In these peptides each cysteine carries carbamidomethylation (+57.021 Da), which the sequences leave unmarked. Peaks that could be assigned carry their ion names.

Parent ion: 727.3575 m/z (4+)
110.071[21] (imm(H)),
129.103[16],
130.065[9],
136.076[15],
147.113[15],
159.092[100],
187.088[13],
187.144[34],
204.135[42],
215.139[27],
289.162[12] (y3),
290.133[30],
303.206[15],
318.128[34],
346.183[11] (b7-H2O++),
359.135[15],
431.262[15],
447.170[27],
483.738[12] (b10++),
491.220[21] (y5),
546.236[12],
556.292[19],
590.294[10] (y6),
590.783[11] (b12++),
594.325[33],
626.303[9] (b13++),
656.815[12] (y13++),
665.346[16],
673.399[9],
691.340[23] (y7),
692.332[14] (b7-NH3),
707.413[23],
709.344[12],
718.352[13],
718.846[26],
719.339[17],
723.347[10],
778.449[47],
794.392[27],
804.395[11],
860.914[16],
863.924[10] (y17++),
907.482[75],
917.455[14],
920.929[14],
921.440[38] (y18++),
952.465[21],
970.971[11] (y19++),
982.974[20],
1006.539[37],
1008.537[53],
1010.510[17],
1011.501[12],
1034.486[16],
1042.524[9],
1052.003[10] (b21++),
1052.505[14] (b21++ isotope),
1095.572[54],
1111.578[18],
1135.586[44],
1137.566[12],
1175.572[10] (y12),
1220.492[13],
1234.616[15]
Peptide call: HVDKGTAEGAVDAMLVHGQDAITVSN(+0.98)GGR (85%)
PTMs: deamidation on N26; Formula: C120H196N38O44S; Matched intensity: 18%; Bond coverage: 11 of 28; Protein's organism: Mus musculus; Measured neutral mass: 2905.401 Da

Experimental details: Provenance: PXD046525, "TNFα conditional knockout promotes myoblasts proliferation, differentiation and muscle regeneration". Source species: Mus musculus. The sample: material: primary myoblasts; genotype: floxed control (Tnf flox); time: 2 days differentiation; extract: nuclear protein fraction. Protease: trypsin. Precursors were fragmented using HCD; instrument: Orbitrap Exploris 480.